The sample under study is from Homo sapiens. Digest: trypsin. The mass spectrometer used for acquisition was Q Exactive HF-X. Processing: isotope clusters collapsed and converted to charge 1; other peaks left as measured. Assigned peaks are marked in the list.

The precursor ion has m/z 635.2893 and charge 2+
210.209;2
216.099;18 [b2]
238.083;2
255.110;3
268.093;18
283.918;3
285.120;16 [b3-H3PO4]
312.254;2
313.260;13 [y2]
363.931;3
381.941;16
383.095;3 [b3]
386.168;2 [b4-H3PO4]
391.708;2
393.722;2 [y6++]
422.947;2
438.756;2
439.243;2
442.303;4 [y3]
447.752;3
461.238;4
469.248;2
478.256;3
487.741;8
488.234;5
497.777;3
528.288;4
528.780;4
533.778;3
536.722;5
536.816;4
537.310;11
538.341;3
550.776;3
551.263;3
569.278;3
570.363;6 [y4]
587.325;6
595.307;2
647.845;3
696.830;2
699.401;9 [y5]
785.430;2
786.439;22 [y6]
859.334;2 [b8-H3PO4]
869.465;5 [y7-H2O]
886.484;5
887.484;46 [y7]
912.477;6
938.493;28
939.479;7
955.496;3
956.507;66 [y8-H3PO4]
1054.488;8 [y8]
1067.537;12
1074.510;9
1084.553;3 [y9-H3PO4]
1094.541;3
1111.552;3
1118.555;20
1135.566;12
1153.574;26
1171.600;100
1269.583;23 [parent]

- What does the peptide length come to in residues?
  Number of residues: 10.

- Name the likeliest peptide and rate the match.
  1. SQS[Phospho]TSEQEK[Label:2H(4)]R[Label:13C(6)] (prob. 99%)

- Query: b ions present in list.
  b2 and b3.